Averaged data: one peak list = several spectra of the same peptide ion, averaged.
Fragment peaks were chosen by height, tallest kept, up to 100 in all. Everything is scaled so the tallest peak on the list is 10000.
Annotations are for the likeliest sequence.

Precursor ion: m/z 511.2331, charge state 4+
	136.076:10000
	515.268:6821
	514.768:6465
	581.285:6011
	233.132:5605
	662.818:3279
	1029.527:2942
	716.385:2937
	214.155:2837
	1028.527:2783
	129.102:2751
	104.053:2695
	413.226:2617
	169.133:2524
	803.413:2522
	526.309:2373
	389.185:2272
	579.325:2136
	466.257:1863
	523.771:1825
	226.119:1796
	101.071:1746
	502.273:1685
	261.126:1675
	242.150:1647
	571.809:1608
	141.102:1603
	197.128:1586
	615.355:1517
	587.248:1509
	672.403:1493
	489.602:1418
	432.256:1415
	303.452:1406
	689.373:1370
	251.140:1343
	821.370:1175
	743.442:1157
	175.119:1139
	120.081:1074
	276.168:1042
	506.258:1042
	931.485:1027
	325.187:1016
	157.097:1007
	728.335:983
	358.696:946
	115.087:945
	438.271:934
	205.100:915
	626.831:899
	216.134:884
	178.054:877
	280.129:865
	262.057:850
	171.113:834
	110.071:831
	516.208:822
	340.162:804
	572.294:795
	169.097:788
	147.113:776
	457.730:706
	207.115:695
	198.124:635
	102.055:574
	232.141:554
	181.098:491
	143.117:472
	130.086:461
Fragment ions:
175.119: y(1) +R
232.141: y(2) +G
432.256: y(4) +SI
579.325: y(5) +F
716.385: y(6) +H
358.696: y(6)++
466.257: y(8)++ +SK
523.771: y(9)++ +D
581.285: y(10)++ +N[+0.9840]
662.818: y(11)++ +Y
728.335: y(12)++ +M
821.370: y(14)++ +GE
169.097: b(2) +AP
587.248: b(6)
1028.527: y(9)-H2O
514.768: y(9)-H2O++
141.102: a(2)
242.150: a(3)
143.117: int(IG-CO)
171.113: int(IG)
198.124: int(SK-H2O)
216.134: int(SK)
413.226: int(KHF)
516.208: int(PTMGE)
102.055: immonium E
104.053: immonium M
110.071: immonium H
120.081: immonium F
136.076: immonium Y
515.268: y(9)-H2O++ 13C
1029.527: y(9)-H2O 13C
Best match: APTMGEMYN[+0.9840]DSKHFSIGR
Confidence: 99%
Modified residues: deamidation on N9; Matched intensity: 55%; Stretches of unproven order: A1-P2, T3-M4, G5-E6, S11-K12, S15-I16

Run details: Biological source: Escherichia coli. For these spectra the fragmentation method was HCD.